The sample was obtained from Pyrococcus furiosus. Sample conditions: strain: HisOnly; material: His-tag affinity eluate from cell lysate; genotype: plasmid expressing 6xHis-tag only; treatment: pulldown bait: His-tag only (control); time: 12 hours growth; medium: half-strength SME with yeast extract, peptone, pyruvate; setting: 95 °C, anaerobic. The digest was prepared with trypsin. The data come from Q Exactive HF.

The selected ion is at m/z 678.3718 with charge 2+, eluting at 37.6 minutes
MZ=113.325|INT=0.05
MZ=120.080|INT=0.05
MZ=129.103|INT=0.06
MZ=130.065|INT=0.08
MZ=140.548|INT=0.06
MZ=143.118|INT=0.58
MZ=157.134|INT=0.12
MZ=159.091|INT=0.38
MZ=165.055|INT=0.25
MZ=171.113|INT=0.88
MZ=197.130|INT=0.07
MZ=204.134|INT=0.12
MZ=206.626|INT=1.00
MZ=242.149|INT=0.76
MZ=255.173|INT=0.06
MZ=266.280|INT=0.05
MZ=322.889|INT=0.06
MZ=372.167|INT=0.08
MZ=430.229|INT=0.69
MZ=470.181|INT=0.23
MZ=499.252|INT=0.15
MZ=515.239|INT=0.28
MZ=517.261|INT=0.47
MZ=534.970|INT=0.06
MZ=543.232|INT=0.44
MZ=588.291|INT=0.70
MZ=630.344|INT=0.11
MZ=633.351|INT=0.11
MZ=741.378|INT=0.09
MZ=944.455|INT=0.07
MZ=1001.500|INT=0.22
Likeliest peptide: AVALGWQISPEGK - 99%
Modified residues: none; Formula: C62H98N16O18; Precursor mass error: +3.4 ppm; Intensity explained: 55%; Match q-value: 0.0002; Protein: Fructose-1,6-bisphosphate aldolase/phosphatase (fbp, Q8U359); Residues: 300-312; Taxon: Pyrococcus furiosus; Precursor neutral mass: 1354.729 Da; Order not shown by the fragments: A1-V2, G5-Q7, P10-E11, G12-K13
Peak annotations: 129.10 = y1-H2O, 143.12 = a2, 159.09 = immonium W, 171.11 = b2, 204.13 = y2, 242.15 = b3, 372.17 = internal-GWQ, 430.23 = y4, 499.25 = y5-H2O, 517.26 = y5, 630.34 = y6, 741.38 = y7-NH3, 1001.50 = y9